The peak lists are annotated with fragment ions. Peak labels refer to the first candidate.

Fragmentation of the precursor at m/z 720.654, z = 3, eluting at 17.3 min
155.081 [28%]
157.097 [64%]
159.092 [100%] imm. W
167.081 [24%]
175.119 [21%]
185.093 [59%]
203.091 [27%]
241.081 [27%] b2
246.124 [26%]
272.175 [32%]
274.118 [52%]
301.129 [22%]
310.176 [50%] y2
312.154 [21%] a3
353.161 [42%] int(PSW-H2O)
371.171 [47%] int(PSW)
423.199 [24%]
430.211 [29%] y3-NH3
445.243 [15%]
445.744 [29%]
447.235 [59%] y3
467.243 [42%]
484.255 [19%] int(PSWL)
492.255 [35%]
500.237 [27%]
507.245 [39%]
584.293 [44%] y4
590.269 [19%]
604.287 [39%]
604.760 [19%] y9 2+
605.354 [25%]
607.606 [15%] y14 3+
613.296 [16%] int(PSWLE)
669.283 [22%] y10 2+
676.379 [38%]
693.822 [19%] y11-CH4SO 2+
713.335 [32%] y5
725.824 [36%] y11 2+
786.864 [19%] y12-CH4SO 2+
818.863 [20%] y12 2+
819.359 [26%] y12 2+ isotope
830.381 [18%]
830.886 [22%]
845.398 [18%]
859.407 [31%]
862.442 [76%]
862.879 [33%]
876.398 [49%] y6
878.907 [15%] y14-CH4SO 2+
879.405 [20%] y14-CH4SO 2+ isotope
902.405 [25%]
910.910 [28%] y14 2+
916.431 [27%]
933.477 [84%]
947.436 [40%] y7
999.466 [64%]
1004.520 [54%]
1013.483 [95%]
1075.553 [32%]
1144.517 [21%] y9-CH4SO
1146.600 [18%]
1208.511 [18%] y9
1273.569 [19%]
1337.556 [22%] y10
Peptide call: (-17.03)-QEVPSWLENM(+15.99)AYEHHYK
Estimated probability: 0.99
Modified residues: cyclisation to pyroglutamate on the N-terminus and oxidation on M10 | Molecular formula: C98H134N24O30S | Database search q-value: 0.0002

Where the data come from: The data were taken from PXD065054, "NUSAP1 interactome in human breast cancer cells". Sampled organism(s): Homo sapiens. Experimental condition: strain: MDA-MB-231; material: cell lysate; genotype: stable Flag-NUSAP1 expression; health: triple-negative breast cancer; treatment: MG132; dose: 10 µM; time: 6 h; extract: anti-Flag immunoprecipitation. The protein sample was treated with trypsin for digestion. Spectra were recorded on Q Exactive HF using HCD fragmentation.